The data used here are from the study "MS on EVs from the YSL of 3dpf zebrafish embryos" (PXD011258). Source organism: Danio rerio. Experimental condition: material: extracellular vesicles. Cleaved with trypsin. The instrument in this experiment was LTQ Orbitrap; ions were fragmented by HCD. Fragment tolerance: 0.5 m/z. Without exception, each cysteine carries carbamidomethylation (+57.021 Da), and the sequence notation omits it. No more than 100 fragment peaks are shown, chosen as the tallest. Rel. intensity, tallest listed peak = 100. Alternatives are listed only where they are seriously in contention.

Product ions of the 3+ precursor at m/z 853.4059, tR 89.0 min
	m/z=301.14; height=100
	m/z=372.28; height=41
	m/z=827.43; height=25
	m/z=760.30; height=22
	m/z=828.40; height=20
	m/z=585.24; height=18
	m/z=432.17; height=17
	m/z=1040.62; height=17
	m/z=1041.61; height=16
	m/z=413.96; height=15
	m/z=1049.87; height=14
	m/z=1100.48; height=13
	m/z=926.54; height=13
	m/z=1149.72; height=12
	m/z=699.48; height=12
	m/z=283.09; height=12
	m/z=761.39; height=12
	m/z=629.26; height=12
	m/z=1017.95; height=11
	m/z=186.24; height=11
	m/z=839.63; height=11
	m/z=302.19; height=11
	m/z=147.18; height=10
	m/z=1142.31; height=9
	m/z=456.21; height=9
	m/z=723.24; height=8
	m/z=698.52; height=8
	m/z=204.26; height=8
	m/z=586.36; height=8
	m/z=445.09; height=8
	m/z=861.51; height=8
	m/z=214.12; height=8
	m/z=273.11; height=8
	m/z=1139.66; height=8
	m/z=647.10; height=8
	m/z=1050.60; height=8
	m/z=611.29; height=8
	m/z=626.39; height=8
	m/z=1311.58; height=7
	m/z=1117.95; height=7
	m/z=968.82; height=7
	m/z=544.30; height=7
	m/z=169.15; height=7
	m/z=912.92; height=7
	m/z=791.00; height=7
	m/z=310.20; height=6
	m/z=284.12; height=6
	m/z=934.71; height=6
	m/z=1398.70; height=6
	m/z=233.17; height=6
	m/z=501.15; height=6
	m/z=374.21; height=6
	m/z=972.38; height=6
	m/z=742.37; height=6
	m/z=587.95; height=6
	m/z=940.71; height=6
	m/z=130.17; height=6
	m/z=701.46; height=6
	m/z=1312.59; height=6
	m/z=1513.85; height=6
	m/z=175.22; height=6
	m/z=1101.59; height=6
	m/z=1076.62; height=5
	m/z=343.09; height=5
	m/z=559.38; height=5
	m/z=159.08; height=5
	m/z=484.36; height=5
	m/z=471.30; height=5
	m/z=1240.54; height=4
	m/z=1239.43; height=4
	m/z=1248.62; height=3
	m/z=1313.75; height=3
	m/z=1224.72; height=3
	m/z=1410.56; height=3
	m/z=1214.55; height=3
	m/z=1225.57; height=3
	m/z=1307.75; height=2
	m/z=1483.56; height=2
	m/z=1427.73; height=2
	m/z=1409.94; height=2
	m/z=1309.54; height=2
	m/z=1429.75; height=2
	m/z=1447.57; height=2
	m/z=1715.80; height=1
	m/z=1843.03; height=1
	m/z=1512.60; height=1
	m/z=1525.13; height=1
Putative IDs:
- [Acetyl]-EEMSQLTGQNSGDVNVEINVAPGK, probability 85%
- other, probability 15%
Mods: acetylation on the N-terminus
Formula: C105H172N30O42S
Calculated monoisotopic mass: 2557.1966 Da
Mass error: -0.3 ppm
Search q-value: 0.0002
Species: Homo sapiens
Peaks accounted for:
* 130.17 = y1-NH3
* 147.18 = y1
* 204.26 = y2
* 273.11 = a2
* 283.09 = b2-H2O
* 301.14 = b2 or y3
* 372.28 = y4
* 432.17 = b3
* 471.30 = y5
* 501.15 = b4-H2O
* 585.24 = y6
* 586.36 = y6 M+1
* 629.26 = b5-H2O
* 698.52 = y7
* 701.46 = b13-H2O(2+)
* 742.37 = b6-H2O
* 760.30 = b6
* 761.39 = b6 M+1
* 827.43 = y8
* 861.51 = b7
* 926.54 = y9
* 1040.62 = y10
* 1139.66 = y11
* 1311.58 = y13
* 1312.59 = y13 M+1
* 1398.70 = y14